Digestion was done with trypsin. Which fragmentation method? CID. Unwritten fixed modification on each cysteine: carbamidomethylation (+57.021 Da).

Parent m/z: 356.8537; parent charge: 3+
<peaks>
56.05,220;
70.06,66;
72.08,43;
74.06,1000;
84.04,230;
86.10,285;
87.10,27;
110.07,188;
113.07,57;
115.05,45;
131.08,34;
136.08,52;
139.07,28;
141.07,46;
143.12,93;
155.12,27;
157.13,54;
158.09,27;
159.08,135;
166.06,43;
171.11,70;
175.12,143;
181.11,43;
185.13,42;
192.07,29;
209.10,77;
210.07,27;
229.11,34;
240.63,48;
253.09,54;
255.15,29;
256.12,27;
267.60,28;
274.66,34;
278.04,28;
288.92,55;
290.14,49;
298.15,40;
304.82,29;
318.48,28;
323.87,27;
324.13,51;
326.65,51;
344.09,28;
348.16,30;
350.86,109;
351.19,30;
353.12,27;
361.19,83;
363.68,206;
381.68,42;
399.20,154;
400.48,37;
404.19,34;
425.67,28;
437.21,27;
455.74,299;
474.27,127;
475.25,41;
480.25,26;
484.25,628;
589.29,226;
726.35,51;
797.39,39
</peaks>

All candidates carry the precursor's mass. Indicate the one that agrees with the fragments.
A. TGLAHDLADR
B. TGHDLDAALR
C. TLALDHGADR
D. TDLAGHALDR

Selected: A, TGLAHDLADR.

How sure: 99%
Peak labels: a1 74.06, imm L/I 86.10, imm H 110.07, a2 131.08, b2-H2O 141.07, GL-CO internal 143.12, y1-NH3 158.09, b2 159.08, GL internal 171.11, y1 175.12, AH internal 209.10, b5++ 240.63, HD internal 253.09, y2 290.14, parent-H2O+++ 350.86, y3 361.19, y6++ 363.68, y7++ 399.20, y8++ 455.74, y4 474.27, y9-H2O++ 475.25, b5 480.25, y9++ 484.25, y5 589.29, y6 726.35, y7 797.39